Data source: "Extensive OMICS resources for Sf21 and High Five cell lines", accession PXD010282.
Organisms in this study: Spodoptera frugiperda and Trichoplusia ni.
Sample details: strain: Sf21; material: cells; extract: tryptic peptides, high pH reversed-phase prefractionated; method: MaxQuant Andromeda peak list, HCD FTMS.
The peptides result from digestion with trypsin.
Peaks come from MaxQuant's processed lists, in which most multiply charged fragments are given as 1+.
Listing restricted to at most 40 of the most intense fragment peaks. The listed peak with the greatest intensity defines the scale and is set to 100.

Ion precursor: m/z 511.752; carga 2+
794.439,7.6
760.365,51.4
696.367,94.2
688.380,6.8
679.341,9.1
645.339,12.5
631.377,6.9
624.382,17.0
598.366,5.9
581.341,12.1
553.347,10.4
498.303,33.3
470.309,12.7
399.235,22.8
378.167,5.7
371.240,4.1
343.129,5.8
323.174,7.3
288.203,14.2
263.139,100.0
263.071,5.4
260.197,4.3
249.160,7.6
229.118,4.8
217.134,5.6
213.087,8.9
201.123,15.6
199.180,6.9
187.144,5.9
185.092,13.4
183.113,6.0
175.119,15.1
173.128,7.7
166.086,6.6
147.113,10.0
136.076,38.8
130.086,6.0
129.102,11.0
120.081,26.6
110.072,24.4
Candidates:
  RIEVM[Oxidation]DPF, probability 99%
Mods: oxidation on M5
Chemical formula: C45H71N11O14S
Cleavages seen: 5 of 7
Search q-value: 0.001
Identified fragments:
Imm-F: 120.081
y1: 166.086
DP-CO internal: 185.092
EV-CO internal: 201.123
DP internal: 213.087
EV internal: 229.118
M[Oxidation]D internal: 263.071
y2: 263.139
b5++: 323.174
a3: 371.240
y3: 378.167
b3: 399.235
a4: 470.309
b4: 498.303
b5-CH4SO: 581.341
b5: 645.339
b6-CH4SO: 696.367
b6: 760.365